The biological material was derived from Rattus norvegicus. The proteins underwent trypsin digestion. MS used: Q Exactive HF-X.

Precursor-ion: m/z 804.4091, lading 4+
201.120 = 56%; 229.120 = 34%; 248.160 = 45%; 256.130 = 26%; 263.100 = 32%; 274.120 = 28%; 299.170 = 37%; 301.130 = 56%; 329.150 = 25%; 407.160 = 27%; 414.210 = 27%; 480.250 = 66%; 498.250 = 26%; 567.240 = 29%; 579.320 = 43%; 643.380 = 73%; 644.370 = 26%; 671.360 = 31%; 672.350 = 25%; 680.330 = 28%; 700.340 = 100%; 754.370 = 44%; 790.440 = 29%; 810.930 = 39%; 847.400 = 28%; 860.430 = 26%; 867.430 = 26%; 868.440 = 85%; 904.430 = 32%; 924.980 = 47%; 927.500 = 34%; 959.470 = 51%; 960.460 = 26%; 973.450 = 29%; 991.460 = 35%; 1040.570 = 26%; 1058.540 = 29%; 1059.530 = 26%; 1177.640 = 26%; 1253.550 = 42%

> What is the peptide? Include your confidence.
YHLTNAFGSFDLLDNTDIHLHFPAGAVTK
Estimated probability: 99%

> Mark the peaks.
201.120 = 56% y4-17(2+); 229.120 = 34% none; 248.160 = 45% y2; 256.130 = 26% none; 263.100 = 32% int. FD; 274.120 = 28% none; 299.170 = 37% int. AGAV; 301.130 = 56% b2; 329.150 = 25% none; 407.160 = 27% none; 414.210 = 27% b3; 480.250 = 66% none; 498.250 = 26% none; 567.240 = 29% none; 579.320 = 43% none; 643.380 = 73% y7; 644.370 = 26% none; 671.360 = 31% none; 672.350 = 25% none; 680.330 = 28% none; 700.340 = 100% b6; 754.370 = 44% none; 790.440 = 29% y8; 810.930 = 39% y15(2+); 847.400 = 28% b7; 860.430 = 26% none; 867.430 = 26% none; 868.440 = 85% y16(2+); 904.430 = 32% b8; 924.980 = 47% y17(2+); 927.500 = 34% y9; 959.470 = 51% none; 960.460 = 26% none; 973.450 = 29% b9-18; 991.460 = 35% b9; 1040.570 = 26% y10; 1058.540 = 29% none; 1059.530 = 26% none; 1177.640 = 26% y11; 1253.550 = 42% b11

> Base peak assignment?
At m/z 700.340: b6, corresponding to the first 6 residues (YHLTNA), charge 1+.

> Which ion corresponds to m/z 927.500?
m/z 927.500 is y9: the last 9 residues (HFPAGAVTK), charge 1+.